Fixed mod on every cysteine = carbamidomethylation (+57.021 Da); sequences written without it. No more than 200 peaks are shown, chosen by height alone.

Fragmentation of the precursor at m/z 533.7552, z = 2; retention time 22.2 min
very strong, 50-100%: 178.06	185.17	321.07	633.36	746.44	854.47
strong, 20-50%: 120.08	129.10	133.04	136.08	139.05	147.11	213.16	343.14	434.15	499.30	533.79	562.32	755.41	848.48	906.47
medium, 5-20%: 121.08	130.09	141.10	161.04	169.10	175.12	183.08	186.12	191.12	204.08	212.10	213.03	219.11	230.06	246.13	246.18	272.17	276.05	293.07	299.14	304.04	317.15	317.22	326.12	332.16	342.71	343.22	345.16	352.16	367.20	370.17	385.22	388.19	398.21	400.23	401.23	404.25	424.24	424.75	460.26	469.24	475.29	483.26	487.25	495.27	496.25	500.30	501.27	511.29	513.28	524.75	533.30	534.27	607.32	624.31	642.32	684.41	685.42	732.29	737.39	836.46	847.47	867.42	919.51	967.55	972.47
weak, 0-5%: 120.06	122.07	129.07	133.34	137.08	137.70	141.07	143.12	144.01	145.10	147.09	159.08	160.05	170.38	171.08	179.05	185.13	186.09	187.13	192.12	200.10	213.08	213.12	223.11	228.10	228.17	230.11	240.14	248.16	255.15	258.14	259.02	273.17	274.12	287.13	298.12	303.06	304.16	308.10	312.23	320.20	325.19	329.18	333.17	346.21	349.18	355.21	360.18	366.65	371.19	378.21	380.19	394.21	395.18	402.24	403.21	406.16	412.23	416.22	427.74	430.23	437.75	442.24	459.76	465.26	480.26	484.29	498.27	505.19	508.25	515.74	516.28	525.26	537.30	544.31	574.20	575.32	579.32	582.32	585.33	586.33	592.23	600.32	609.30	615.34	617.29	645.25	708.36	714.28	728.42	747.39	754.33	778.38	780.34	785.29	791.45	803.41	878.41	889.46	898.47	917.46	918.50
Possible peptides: {"CCLASASAVK": "99%"}
Chemical formula: C42H75N13O15S2
Calculated monoisotopic mass: 1065.4947 Da
Precursor mass error: +1.1 ppm
Share of listed intensity explained: 33%
Backbone bonds with an ion: 9 of 9
From protein: Threonine synthase-like 2 (Thnsl2, Q80W22)
Protein positions: 413-422
Organism: Mus musculus
Observed mass: 1065.496 Da
Residues the ladder does not order: none
Explained peaks:
y1 147.11
y2 246.18
y3 317.22
y4 404.25
y5 475.29
y6 562.32
y7 633.36
y8 746.44
y9 906.47
b2 321.07
b3 434.15
b4 505.19
b5 592.23
y1-H2O 129.10
y1-NH3 130.09
y2-H2O 228.17
y6-H2O 544.31
y7-H2O 615.34
y8-H2O 728.42
y9-NH3 889.46
b2-H2O 303.06
b5-H2O 574.20
b6-H2O 645.25
b7-H2O 732.29
a1 133.04
a2 293.07
a3 406.16
precursor-H2O++ 524.75
int SAV-H2O 240.14
int SAV 258.14
int ASAS 317.15
int ASAV 329.18
int CLA 345.16
precursor-H2O++ isotope 525.26
Probable co-eluting peptide: VLVLEQHTK (2+), giving b2 213.16, y2 248.16, y3 385.22, y4 513.28, y5 642.32, y6 755.41, y7 854.47

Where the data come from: The analysed material came from Mus musculus. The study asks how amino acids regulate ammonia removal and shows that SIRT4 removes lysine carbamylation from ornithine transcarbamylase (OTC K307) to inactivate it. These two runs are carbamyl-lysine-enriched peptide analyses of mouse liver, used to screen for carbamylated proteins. Conditions of this sample: material: liver; extract: carbamyl-lysine peptide immunoenrichment. enzyme=trypsin. MS/MS on Orbitrap Fusion Lumos, fragmentation by HCD.